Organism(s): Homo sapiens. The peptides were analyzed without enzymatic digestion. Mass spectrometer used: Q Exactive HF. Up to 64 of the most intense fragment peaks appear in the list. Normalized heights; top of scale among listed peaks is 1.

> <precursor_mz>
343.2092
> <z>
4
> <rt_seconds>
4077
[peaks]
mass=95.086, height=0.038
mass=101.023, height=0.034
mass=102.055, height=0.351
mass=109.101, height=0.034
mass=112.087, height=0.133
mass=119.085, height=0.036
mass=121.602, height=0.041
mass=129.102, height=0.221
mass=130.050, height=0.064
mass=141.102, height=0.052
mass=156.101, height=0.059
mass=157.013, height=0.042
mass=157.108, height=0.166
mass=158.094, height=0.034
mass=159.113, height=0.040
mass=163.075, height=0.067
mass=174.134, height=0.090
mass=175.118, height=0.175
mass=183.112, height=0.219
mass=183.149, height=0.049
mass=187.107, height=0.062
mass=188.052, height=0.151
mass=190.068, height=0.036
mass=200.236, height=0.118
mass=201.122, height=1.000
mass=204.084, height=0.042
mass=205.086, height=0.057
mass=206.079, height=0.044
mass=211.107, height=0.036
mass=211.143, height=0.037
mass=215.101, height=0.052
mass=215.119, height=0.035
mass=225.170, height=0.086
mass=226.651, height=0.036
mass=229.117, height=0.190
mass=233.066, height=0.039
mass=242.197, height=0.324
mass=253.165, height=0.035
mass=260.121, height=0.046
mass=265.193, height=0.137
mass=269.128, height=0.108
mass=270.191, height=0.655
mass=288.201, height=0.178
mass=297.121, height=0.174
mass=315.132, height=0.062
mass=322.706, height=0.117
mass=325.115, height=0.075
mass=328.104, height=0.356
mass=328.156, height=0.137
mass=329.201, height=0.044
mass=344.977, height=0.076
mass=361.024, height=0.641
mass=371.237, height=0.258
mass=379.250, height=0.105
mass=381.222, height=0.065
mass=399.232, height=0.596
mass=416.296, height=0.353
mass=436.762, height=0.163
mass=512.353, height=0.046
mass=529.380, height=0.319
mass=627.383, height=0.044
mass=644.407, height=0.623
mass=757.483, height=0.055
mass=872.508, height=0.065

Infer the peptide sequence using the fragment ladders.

The precursor, m/z 343.2092 with charge state 4+, has neutral mass 1368.808 Da.

y-ion series, C-terminus onward, starting at 19.018 (water plus a proton):
y1 175.118: +156.100 = R
y2 288.201: +113.083 = L/I
y3 416.296: +128.095 = K
y4 529.380: +113.084 = L/I
y5 644.407: +115.027 = D
y6 757.483: +113.076 = L/I
y7 872.508: +115.025 = D
Remaining mass between the last y ion and MH+: 497.31 = a gap, left open

Series: b; read from: N-terminus; start: a proton (1.007):
b2 270.191: +269.184 = possibly L/I + R (order not shown)
b3 399.232: +129.041 = E

Joining the ladders at b 399.232 and y 872.508: 99.08 = V

What the steps support is [269.184 Da]EVDLDLKLR; they leave the rest open. L stands for leucine or isoleucine, which have the same mass.

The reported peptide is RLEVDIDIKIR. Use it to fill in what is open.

269.184 = RL (calculated 269.185)
Whole peptide: calculated 1368.809 Da, measured 1368.808.

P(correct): 99%
Annotated peaks: 102.055 imm(E), 112.087 imm(R-NH3), 157.108 y1-H2O, 158.094 y1-NH3, 175.118 y1, 187.107 VD-CO internal, 201.122 EV-CO internal, 211.107 EV-H2O internal, 215.101 VD internal, 229.117 EV internal, 242.197 a2, 253.165 y6^3, 265.193 y4^2, 270.191 b2, 288.201 y2, 322.706 y5^2, 371.237 a3, 379.250 y6^2, 381.222 b3-H2O, 399.232 b3, 416.296 y3, 436.762 y7^2, 512.353 y4-NH3, 529.380 y4, 627.383 y5-NH3, 644.407 y5, 757.483 y6, 872.508 y7